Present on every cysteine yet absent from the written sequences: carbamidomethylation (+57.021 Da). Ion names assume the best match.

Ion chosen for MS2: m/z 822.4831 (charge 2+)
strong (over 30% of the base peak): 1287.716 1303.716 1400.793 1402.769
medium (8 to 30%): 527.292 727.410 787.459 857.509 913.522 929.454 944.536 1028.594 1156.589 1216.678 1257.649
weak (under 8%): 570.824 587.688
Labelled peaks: 787.46 -> y7+, 1028.59 -> y10+ +GAL, 1216.68 -> y12+ +ST, 1303.72 -> y13+ +S, 1402.77 -> y14+ +V, 857.51 -> b9+, 944.54 -> b10+ +S, 1287.72 -> b13+ +LTE, 1400.79 -> b14+ +I, 727.41 -> b8-NH3+, 570.82 -> b12-H2O++
ID: KIVSSTGALSLTEIPK
Confidence: 0.99
Mods: none; Formula: C73H130N18O24; Calculated monoisotopic mass: 1642.9505 Da; Share of listed intensity explained: 83%; Measured neutral mass: 1642.952 Da; Order not shown by the fragments: K1-I2, S5-T6, G7-L9, L11-E13, P15-K16

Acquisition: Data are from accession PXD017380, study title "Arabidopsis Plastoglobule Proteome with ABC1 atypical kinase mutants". organism=Arabidopsis thaliana. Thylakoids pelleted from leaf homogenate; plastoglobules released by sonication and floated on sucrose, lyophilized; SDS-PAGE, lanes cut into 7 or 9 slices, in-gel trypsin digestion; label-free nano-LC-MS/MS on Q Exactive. Experimental condition: strain: Col-0; time: 2.5 weeks growth; medium: soil, 16 hour photoperiod. Proteolysis was carried out with trypsin. Mass spectrometer: Q Exactive.